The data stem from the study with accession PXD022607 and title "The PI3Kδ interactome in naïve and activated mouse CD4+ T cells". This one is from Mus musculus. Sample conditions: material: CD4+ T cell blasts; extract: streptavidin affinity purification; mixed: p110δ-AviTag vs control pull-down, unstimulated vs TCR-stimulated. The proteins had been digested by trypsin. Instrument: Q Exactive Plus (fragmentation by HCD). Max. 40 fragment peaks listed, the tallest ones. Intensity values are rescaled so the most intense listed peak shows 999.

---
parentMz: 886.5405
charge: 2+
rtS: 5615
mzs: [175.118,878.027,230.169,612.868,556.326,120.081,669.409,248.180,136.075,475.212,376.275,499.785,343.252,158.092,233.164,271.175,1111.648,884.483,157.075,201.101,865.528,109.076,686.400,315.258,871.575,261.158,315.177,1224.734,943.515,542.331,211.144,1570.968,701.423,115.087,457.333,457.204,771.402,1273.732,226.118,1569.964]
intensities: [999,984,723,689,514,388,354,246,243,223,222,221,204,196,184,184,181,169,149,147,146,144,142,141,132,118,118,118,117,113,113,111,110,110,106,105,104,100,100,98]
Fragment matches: immonium F = 120.08 | y1-NH3 = 158.09 | y1 = 175.12 | int LP = 211.14 | tag ion = 230.17 | int IF-CO = 233.16 | int IF = 261.16 | y2-NH3 = 271.18 | a1 = 315.26 | b1 = 343.25 | b6^2 = 499.79 | b7^2 = 556.33 | b8^2 = 612.87 | b9^2 = 669.41 | b4-NH3 = 771.40 | y7 = 871.58 | prec-NH3^2 = 878.03 | b5-NH3 = 884.48 | b7 = 1111.65 | b8 = 1224.73 | y10 = 1273.73
Rank 1: [TMT6plex]-LREC[Carbamidomethyl]LPLIIFLR [0.99]
Modified residues: a TMT 6/10/11-plex tag on the N-terminus and carbamidomethylation on C4
Elemental formula: C80[13C]4H143N20[15N]O18S
Calculated monoisotopic mass: 1771.0745 Da
Mass error: -4.6 ppm
Backbone bonds with an ion: 8 of 11
Protein: Small ribosomal subunit protein eS4 (Rps4x, P62702)
Organism: Mus musculus
Neutral mass: 1771.066 Da
Residues the ladder does not order: E3-L5, F10-L11